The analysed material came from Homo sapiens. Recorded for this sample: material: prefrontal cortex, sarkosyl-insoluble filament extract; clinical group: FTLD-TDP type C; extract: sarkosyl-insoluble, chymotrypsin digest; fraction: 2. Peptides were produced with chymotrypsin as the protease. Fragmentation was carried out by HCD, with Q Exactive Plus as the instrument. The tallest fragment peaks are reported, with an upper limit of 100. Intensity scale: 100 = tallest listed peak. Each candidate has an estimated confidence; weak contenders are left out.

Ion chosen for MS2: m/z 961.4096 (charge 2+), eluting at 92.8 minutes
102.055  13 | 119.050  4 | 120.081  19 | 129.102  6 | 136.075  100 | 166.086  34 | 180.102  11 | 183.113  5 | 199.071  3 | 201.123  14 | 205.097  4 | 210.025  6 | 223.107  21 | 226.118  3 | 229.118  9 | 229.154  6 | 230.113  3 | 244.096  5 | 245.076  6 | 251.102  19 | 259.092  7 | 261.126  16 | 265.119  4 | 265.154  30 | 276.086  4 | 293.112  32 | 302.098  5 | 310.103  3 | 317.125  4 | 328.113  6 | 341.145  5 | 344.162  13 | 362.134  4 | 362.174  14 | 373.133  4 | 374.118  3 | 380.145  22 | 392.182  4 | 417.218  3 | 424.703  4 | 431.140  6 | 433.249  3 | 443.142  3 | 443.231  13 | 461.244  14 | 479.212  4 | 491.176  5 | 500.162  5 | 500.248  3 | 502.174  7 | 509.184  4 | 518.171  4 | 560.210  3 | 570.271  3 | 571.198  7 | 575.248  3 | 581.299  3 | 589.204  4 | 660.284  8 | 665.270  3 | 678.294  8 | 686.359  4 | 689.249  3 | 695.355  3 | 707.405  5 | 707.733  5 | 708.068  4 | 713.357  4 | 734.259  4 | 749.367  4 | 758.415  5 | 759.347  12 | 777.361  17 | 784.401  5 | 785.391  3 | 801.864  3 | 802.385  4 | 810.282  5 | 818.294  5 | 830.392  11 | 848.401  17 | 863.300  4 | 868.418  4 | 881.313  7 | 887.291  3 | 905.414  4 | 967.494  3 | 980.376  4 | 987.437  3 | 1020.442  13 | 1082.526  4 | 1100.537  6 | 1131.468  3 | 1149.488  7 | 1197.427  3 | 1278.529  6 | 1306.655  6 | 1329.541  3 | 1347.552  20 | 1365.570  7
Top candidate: IM[Oxidation]TVGC[Carbamidomethyl]VAGDEESYEVF
Confidence in the match: 99%
Other possibilities: nothing close
PTMs: oxidation on M2 and carbamidomethylation on C6
Molecular formula: C82H124N18O31S2
Monoisotopic mass: 1920.8121 Da
Precursor mass error: -3.9 ppm
Explained intensity: 72%
Cleavages seen: 13 of 16
Residues whose order the peaks leave open: I1-M2, G5-C6, Y14-E15
Peak annotations:
- imm. Y, 136.075
- y(1), 166.086
- YE internal, 293.112
- y(2), 265.154
- ESY internal, 380.145
- SY-CO internal, 223.107
- b(13)-H2O, 1347.552
- imm. F, 120.081
- SY internal, 251.102
- b(7), 777.361
- b(8), 848.401
- b(2), 261.126
- b(4), 461.244
- b(3), 362.174
- TV internal, 201.123
- b(4)-H2O, 443.231
- imm. E, 102.055
- b(10), 1020.442
- b(3)-H2O, 344.162
- b(7)-H2O, 759.347
- b(8)-H2O, 830.392
- EV internal, 229.118
- b(6), 678.294
- b(6)-H2O, 660.284
- EE internal, 259.092
- b(11), 1149.488
- b(13), 1365.570
- DE internal, 245.076
- b(12), 1278.529
- GDEE internal, 431.140
- GDE internal, 302.098
- TV-H2O internal, 183.113
- b(8)-CH4SO, 784.401
- ESY-H2O internal, 362.134
- YE-CO internal, 265.119
- b(9), 905.414
- EESY internal, 509.184
- AGDE internal, 373.133
- a(7), 749.367
- YEV internal, 392.182
- VGC[Carbamidomethyl] internal, 317.125
- SYEV internal, 479.212
- a(4), 433.249
- DEE internal, 374.118
- b(11)-H2O, 1131.468
- b(5)-H2O, 500.248